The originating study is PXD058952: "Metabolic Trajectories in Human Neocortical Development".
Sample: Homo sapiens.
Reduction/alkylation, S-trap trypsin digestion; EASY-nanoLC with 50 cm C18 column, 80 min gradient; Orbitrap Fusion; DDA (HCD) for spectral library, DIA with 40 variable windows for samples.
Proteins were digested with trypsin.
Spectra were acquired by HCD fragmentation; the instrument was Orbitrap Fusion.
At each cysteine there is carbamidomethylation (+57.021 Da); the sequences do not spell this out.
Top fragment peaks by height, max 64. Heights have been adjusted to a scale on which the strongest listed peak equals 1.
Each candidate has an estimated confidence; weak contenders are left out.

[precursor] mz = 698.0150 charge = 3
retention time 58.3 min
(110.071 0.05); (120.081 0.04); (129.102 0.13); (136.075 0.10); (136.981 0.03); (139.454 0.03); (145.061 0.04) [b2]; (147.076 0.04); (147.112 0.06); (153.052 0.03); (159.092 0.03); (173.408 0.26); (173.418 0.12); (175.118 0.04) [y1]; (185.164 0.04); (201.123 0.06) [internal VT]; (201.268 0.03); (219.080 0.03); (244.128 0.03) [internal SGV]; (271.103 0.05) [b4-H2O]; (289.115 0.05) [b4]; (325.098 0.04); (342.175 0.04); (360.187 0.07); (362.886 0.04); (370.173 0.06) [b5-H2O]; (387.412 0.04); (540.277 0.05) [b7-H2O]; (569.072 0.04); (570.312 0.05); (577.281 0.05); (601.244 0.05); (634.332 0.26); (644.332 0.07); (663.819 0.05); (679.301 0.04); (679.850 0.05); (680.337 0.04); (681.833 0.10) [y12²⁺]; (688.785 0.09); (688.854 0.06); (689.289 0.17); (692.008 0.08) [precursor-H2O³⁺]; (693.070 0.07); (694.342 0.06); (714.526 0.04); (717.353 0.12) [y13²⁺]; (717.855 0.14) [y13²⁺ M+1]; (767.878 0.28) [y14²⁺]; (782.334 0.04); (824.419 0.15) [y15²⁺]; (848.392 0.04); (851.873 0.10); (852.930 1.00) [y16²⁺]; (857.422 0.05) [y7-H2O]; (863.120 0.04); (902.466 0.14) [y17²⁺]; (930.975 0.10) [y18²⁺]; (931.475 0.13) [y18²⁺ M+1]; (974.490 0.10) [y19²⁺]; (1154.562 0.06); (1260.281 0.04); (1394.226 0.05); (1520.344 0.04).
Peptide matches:
1) GSSGVGLTAAVTTDQETGERR (confidence 90%)
Modifications: none; Precursor error: +1.9 ppm; Matched intensity: 49%; Bonds covered: 9 of 20; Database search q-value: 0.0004; Source protein: DNA replication licensing factor MCM3 (MCM3, P25205); Observed mass: 2091.023 Da